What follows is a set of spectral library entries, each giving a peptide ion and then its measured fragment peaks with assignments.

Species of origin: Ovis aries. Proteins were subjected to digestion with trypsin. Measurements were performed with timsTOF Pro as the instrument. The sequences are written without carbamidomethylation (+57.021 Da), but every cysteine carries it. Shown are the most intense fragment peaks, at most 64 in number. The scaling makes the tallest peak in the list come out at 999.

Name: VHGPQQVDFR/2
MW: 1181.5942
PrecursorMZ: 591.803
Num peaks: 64
209.140 120 a2
237.079 85
237.136 259 b2
294.157 125 b3
306.163 66
322.190 493 y2
332.163 170
348.705 99
354.170 181
382.557 80
401.189 264
408.239 78
437.221 78 y3
441.236 71
444.717 78
448.848 94
456.207 101
473.742 99 y8 2+
474.294 66
487.767 75
491.284 94
497.247 144
512.566 82
520.246 92
522.969 132
523.241 108
530.251 151
530.302 148
533.243 184
536.275 245 y4
542.270 598 y9 2+
547.318 127
553.787 144
568.260 85
571.221 115
574.286 538
583.301 130 prec-NH3 2+
583.803 156 prec-NH3 2+ isotope
587.302 111
595.823 141
597.352 85
599.821 94
625.301 226
626.865 118
629.367 139
644.817 156
647.367 146
660.865 130
663.329 82
665.342 94
737.406 245
737.441 156
738.399 217
751.368 141
753.368 87
754.460 68
755.437 160
762.351 203
889.452 262 y7
929.460 78 y8-NH3
946.470 999 y8
948.503 238
1000.528 73
1009.487 85
Confidence: 0.99